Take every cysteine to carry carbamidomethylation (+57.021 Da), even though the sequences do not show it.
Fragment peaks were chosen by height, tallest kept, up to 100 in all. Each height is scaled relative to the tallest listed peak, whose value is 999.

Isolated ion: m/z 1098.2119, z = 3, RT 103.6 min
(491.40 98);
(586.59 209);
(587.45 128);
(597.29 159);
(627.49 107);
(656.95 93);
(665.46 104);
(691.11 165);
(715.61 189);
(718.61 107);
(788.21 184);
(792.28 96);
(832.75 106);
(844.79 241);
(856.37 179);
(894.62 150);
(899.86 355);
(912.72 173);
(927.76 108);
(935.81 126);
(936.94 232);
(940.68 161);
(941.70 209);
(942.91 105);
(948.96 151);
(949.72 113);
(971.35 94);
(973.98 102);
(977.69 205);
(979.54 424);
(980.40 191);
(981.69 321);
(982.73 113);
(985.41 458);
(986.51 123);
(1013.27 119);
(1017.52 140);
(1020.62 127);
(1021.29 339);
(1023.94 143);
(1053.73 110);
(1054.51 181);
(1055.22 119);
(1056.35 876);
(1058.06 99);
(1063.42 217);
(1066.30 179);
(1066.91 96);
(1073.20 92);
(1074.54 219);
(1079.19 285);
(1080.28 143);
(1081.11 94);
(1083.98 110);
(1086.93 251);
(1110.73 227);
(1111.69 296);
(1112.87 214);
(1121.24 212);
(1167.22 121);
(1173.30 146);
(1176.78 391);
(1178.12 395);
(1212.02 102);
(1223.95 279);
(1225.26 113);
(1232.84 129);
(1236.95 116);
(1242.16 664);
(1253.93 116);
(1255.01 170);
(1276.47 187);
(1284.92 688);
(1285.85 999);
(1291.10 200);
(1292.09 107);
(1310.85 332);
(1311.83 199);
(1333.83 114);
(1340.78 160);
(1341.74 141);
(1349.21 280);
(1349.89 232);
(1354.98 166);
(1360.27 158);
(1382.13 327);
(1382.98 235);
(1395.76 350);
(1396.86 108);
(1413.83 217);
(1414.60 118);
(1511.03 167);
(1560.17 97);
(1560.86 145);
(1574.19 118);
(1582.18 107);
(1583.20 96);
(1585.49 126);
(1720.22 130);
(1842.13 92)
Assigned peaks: 586.59 -> y5; 715.61 -> y6; 844.79 -> y7; 981.69 -> y8; 1110.73 -> y9; 1223.95 -> y10; 1310.85 -> y11; 1382.13 -> y12; 1511.03 -> y13; 1020.62 -> y18 2+; 1056.35 -> y19 2+; 1176.78 -> y21 2+; 1284.92 -> y23 2+; 899.86 -> y24 3+; 985.41 -> y26 3+; 1023.94 -> y27 3+; 597.29 -> b5; 941.70 -> b8; 1054.51 -> b9; 1253.93 -> b11; 627.49 -> b11 2+; 1340.78 -> b12; 1225.26 -> b22 2+; 1560.17 -> b28 2+; 982.73 -> y8 iso1; 1311.83 -> y11 iso1; 1341.74 -> b12 iso1
Rank 1: [Gln->pyro-Glu]-QIDQEKSELQASLEEAEASLEHEEGKILR (99%)
Modified residues: cyclisation to pyroglutamate on the N-terminus; Calculated monoisotopic mass: 3291.6107 Da; Precursor mass error: +1.0 ppm; Explained intensity: 34%; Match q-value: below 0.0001; Species: Mus musculus

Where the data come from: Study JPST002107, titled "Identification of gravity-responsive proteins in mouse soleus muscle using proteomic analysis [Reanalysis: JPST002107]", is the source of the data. The sample was prepared from Mus musculus. Conditions of this sample: strain: C57BL/6J; material: soleus muscle; treatment: hindlimb unloading. Protein cleavage by trypsin. Instrument | LTQ Orbitrap Elite. Fragment tolerance: 0.5 m/z.